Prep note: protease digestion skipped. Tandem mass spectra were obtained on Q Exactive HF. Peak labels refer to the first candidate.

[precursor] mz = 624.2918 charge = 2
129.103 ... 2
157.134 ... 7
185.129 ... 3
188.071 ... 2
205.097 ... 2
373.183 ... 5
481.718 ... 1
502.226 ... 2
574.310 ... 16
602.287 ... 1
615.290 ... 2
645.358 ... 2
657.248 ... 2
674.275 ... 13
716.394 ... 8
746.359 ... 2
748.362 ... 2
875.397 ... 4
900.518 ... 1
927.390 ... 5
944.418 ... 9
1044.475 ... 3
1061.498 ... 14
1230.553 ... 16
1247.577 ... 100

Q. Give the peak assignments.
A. {"1247.577": "precursor", "574.310": "y(4)", "674.275": "b(6)", "944.418": "b(8)", "373.183": "b(3)", "927.390": "b(8)-NH3", "875.397": "y(7)", "205.097": "y(1)", "746.359": "y(6)", "657.248": "b(6)-NH3", "615.290": "precursor-H2O²⁺", "502.226": "b(4)"}

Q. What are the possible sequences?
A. RTDEGDNRVW, 99%

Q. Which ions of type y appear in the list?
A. y1, y4, y6 and y7.

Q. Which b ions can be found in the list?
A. b3, b4, b6 and b8.

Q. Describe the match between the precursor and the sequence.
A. The computed m/z is 624.2918; the error is therefore 0.0 ppm.